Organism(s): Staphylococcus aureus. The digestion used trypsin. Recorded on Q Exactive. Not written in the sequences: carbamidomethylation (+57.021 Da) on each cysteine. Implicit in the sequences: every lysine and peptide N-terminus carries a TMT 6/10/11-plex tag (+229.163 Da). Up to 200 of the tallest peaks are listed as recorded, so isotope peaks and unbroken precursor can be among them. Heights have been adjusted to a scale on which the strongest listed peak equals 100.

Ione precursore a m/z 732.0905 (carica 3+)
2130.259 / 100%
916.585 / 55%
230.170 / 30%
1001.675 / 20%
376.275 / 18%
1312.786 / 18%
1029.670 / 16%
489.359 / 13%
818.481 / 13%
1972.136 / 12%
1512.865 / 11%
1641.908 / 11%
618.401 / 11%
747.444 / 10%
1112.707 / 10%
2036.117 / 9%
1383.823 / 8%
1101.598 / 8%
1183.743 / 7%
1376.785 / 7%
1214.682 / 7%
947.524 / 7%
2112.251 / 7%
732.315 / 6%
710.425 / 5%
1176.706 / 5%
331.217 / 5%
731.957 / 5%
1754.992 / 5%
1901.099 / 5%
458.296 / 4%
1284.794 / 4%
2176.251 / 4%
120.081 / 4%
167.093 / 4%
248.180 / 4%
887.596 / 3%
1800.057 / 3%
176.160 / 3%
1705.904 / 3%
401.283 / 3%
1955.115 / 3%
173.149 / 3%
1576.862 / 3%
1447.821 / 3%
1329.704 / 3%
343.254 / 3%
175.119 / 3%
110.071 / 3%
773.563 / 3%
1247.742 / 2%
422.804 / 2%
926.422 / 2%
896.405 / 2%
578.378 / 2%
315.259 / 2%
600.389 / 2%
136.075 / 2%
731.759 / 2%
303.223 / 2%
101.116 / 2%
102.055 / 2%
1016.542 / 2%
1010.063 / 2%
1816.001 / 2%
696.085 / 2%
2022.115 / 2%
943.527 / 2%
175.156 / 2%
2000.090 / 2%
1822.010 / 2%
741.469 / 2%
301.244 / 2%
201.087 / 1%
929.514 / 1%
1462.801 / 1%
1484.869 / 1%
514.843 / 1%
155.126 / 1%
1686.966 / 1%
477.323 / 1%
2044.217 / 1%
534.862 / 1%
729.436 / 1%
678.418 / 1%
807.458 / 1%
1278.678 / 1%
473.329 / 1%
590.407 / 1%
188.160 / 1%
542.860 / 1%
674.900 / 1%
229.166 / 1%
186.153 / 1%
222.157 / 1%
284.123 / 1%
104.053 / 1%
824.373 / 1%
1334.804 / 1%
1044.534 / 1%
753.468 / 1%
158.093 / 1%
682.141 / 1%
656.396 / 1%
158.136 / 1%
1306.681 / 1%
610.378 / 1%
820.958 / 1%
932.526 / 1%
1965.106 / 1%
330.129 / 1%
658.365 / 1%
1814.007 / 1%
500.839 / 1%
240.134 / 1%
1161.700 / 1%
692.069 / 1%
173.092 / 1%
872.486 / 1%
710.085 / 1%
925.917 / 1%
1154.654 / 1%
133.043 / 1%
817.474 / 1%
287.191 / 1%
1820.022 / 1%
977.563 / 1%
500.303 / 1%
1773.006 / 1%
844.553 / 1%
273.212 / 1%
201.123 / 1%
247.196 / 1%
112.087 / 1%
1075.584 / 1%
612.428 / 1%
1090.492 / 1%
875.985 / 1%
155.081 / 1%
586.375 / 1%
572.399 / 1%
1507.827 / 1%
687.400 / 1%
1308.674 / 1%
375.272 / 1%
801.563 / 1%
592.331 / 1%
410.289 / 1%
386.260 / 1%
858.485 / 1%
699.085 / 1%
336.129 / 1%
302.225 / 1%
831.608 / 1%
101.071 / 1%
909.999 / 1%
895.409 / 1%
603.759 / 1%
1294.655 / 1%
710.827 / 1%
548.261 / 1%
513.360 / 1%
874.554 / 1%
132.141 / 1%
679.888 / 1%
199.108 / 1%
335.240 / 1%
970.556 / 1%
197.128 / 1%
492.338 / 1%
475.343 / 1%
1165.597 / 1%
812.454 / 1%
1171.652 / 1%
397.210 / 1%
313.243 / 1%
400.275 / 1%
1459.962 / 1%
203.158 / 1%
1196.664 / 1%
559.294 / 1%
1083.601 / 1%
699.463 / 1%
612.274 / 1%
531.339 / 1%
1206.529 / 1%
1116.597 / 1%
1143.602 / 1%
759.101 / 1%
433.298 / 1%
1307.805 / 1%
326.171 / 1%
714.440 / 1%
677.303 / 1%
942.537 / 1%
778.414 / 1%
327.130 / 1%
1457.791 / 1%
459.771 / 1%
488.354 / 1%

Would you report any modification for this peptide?
Yes. To report: oxidation on M6.

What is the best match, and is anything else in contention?
TLKDIM[Oxidation]AEAEELK
Assignment confidence: 99%
Also possible: none

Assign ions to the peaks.
376.275 (y1); 489.359 (y2); 618.401 (y3); 747.444 (y4); 818.481 (y5); 947.524 (y6); 1165.597 (y8); 1278.678 (y9); 875.985 (y11++); 932.526 (y12++); 331.217 (b1); 801.563 (b3); 401.283 (b3++); 916.585 (b4); 1029.670 (b5); 1176.706 (b6); 1247.742 (b7); 1376.785 (b8); 1447.821 (b9); 1576.862 (b10); 1705.904 (b11); 909.999 (b12++); 600.389 (y3-H2O); 729.436 (y4-H2O); 929.514 (y6-H2O); 1101.598 (y8-CH4SO); 1214.682 (y9-CH4SO); 1329.704 (y10-CH4SO); 1686.966 (y11-CH4SO); 1800.057 (y12-CH4SO); 1112.707 (b6-CH4SO); 1183.743 (b7-CH4SO); 1312.786 (b8-CH4SO); 679.888 (b8-H2O++); 1383.823 (b9-CH4SO); 1512.865 (b10-CH4SO); 1641.908 (b11-CH4SO); 1754.992 (b12-CH4SO); 303.223 (a1); 773.563 (a3); 1001.675 (a5); 330.129 (internal EAE); 586.375 (internal LKD); 699.463 (internal LKDI); 102.055 (imm(E)); 104.053 (imm(M)); 230.170 (intact tag)

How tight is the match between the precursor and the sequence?
With a calculated m/z of 732.0918, the error comes to -1.7 ppm.

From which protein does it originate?
L-lactate dehydrogenase 1 (ldh1, P65255), residues 305 to 317.

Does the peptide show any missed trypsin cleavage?
After K3; 1 in total.

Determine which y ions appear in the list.
y1, y2, y3, y4, y5, y6, y8, y9, y11 and y12.